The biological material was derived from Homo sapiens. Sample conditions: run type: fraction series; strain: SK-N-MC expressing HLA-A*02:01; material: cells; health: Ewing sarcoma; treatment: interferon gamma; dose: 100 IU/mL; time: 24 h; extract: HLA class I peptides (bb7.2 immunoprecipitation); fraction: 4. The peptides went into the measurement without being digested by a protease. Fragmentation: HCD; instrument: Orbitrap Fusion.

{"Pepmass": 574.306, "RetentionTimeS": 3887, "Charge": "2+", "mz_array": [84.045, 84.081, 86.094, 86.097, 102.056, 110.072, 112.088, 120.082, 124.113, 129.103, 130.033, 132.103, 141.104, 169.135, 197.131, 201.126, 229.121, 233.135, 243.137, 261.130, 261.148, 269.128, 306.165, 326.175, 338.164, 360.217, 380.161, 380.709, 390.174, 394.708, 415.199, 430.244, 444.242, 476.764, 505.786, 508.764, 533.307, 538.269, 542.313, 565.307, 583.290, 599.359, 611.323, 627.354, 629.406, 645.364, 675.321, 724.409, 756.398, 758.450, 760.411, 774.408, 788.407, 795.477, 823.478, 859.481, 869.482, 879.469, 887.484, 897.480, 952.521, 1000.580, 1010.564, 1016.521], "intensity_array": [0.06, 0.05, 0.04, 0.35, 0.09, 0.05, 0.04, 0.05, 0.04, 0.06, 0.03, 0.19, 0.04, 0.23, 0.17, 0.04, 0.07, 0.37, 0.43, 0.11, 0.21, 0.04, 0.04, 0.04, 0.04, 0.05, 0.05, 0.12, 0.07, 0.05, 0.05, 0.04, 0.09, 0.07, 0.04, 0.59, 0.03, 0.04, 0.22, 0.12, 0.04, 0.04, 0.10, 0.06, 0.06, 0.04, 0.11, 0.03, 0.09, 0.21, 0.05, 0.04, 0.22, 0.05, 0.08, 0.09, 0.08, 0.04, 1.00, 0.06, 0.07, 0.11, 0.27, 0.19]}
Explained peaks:
m/z 132.103: y1 +L
m/z 261.148: y2 +E
m/z 360.217: y3 +V
m/z 629.406: y5 +RI
m/z 758.450: y6 +E
m/z 1000.580: y8 +LE
m/z 261.130: b2 +M(+15.99)L
m/z 390.174: b3 +E
m/z 675.321: b5 +ER
m/z 338.164: b5^2
m/z 788.407: b6 +I
m/z 394.708: b6^2
m/z 887.484: b7 +V
m/z 444.242: b7^2
m/z 1016.521: b8 +E
m/z 508.764: b8^2
m/z 243.137: y2-H2O
m/z 869.482: y7-H2O
m/z 197.131: b2-CH4SO
m/z 326.175: b3-CH4SO
m/z 611.323: b5-CH4SO
m/z 724.409: b6-CH4SO
m/z 823.478: b7-CH4SO
m/z 952.521: b8-CH4SO
m/z 233.135: a2
m/z 760.411: a6
m/z 859.481: a7
m/z 542.313: precursor-CH4SO^2
m/z 565.307: precursor-H2O^2
m/z 201.126: internal-VE-CO
m/z 229.121: internal-VE
m/z 415.199: internal-EER
m/z 84.045: imm(E-H2O)
m/z 86.097: imm(L/I)
m/z 102.056: imm(E)
m/z 112.088: imm(R-NH3)
Putative peptide: M(+15.99)LEERIVEL, probability 0.99
Modified residues: oxidation on M1; Calculated monoisotopic mass: 1146.5955 Da; Explained intensity: 77%; Protein's organism: Homo sapiens; Neutral mass: 1146.597 Da; Order taken from the database: none